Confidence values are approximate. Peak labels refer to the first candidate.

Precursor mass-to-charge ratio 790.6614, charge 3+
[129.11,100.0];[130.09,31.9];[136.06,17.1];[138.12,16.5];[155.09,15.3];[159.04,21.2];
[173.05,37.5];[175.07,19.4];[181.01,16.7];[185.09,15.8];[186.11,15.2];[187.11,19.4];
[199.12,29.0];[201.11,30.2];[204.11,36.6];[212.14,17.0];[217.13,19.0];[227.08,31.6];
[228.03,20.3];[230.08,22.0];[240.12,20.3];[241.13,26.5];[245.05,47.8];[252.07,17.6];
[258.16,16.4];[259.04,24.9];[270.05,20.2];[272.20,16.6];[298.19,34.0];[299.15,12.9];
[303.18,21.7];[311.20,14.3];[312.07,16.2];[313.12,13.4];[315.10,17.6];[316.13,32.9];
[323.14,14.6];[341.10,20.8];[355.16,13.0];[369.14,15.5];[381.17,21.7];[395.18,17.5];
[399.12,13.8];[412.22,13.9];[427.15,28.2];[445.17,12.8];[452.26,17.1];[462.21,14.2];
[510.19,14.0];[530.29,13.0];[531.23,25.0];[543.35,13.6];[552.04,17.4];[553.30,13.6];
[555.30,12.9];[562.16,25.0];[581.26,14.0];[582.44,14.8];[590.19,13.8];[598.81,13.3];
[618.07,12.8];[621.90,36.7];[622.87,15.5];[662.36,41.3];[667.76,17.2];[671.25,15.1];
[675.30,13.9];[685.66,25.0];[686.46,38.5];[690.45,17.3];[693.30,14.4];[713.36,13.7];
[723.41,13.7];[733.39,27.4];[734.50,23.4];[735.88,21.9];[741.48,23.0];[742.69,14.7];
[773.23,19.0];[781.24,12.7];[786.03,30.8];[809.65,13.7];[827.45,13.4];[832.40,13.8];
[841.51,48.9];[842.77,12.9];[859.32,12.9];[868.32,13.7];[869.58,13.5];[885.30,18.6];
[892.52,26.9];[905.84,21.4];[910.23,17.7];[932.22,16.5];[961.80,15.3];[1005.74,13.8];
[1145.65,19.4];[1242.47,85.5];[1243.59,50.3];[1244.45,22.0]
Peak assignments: 129.11 y1-18, 245.05 b2, 662.36 y6-98, 621.90 y12-98(2+) or y11(2+), 204.11 y2, 298.19 b3-18, 316.13 b3, 227.08 b2-18, 786.03 y15-98(2+), 427.15 b4-18, 733.39 y7-98, 531.23 y5-98, 905.84 b17-98(2+), 187.11 y2-17, 217.13 a2, 885.30 b8-17, 462.21 y4, 445.17 b4
Peptide matches:
  EDAEEQTVKPGPEEAMS[+79.9663]EEGK	99%
Mass error: +0.2 ppm; Matched intensity: 27%; Bond coverage: 5 of 20; Precursor neutral mass: 2368.962 Da; Residues the ladder does not order: E1-D2, E5-S17, G20-K21

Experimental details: Origin (species): Mus musculus. MS/MS acquired on Orbitrap Fusion Lumos. Low-resolution MS/MS; allow 0.5 m/z on fragment masses.